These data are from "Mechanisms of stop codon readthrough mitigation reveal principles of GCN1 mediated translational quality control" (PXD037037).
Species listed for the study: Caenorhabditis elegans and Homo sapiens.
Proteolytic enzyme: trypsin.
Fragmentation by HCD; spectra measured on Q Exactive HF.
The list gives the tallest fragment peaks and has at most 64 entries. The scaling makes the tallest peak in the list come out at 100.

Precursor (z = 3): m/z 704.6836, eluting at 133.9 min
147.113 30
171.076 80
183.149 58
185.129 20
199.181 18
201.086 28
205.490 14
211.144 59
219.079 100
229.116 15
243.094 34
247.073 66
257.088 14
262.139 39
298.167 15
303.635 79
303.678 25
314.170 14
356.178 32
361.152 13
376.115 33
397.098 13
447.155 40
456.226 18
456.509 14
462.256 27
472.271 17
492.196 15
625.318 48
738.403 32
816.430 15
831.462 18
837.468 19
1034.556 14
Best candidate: DMEALLPLMNM[Oxidation]VIYSIDK, low, 60%; DMEALLPLM[Oxidation]NMVIYSIDK, low, 40%
Positional isomers that this scan does not fully resolve.
Observed mass: 2111.029 Da
Explained peaks under the best match: 147.113 [y1]; 183.149 [internal LP-CO]; 185.129 [internal AL]; 201.086 [internal EA]; 211.144 [internal LP]; 219.079 [a2]; 229.116 [internal ID]; 247.073 [b2]; 262.139 [y2]; 314.170 [internal EAL]; 361.152 [internal NM[Oxidation]V]; 376.115 [b3]; 447.155 [b4]; 456.226 [internal PLMN]; 462.256 [y4]; 492.196 [internal MNM[Oxidation]V]; 625.318 [y5]; 738.403 [y6]; 837.468 [y7]; 1034.556 [y9-CH4SO]